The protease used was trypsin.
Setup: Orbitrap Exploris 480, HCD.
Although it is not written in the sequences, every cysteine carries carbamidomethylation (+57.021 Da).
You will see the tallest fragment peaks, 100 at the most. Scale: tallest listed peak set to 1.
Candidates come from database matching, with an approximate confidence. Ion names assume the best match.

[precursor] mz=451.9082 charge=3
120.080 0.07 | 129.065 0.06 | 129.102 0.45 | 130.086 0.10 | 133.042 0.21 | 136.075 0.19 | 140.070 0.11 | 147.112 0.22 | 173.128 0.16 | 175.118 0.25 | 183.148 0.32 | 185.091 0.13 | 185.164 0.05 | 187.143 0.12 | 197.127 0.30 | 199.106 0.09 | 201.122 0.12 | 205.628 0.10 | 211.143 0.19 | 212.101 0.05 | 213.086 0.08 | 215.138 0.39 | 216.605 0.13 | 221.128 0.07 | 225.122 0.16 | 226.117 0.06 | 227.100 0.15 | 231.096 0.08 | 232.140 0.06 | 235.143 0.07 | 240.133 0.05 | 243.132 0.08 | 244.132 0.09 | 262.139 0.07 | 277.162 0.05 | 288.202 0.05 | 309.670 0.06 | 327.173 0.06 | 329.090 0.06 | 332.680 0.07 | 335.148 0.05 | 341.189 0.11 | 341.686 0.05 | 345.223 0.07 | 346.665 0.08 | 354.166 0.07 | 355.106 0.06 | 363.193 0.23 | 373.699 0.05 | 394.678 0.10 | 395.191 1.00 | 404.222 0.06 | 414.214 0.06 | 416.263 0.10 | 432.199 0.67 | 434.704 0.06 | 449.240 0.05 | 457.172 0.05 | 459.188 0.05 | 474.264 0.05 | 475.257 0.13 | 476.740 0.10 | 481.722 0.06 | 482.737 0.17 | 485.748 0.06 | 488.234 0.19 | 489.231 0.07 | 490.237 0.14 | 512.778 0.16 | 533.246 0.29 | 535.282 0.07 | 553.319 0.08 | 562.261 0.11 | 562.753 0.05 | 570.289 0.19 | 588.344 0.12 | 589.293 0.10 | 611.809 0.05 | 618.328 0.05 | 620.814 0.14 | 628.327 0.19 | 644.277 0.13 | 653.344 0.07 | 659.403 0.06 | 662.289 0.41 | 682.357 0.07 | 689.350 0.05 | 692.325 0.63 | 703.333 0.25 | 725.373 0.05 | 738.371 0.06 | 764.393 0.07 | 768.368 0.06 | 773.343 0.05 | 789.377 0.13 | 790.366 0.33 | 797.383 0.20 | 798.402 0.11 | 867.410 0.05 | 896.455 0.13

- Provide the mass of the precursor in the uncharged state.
  1352.703 Da; that is (m/z − 1.00728) times 3.

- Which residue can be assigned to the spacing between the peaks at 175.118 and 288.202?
  Gap of 113.084 observed, consistent with residue mass 113.084 for leucine or isoleucine (L/I).

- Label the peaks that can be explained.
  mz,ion
175.12,y1
288.20,y2
416.26,y3
553.32,y4
277.16,y4(2+)
682.36,y5
341.69,y5(2+)
797.38,y6
896.46,y7
512.78,y8(2+)
570.29,y9(2+)
620.81,y10(2+)
414.21,y10(3+)
215.14,b2
332.68,y5-H2O(2+)
611.81,y10-H2O(2+)
197.13,b2-H2O
187.14,a2

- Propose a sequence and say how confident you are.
  - LTDKVDEHQLR | 0.99